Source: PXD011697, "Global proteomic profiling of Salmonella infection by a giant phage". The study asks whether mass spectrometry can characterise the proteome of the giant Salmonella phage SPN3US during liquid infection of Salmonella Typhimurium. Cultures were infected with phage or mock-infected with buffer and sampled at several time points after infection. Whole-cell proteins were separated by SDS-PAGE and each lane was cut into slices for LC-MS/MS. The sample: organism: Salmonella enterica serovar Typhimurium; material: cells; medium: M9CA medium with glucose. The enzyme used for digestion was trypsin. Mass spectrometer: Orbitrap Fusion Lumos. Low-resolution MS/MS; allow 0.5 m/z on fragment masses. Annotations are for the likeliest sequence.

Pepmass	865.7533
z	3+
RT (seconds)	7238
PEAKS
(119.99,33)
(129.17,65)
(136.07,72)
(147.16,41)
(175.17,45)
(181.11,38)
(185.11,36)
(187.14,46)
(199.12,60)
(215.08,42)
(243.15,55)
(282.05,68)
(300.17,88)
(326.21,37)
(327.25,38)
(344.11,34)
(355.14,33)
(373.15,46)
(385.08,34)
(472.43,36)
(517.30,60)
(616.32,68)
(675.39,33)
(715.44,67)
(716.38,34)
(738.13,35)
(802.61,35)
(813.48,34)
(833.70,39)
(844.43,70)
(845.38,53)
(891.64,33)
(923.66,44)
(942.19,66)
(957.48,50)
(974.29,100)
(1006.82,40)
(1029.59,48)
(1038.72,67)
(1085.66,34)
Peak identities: 175.17 (y1), 517.30 (y4), 616.32 (y5), 715.44 (y6), 844.43 (y7), 957.48 (y8), 1085.66 (y9), 373.15 (b3-H2O), 716.38 (y6 13C)
Assignment: EC(cam)TLETLEEM(diox)LEKLEVVVNER (unlikely, 35%)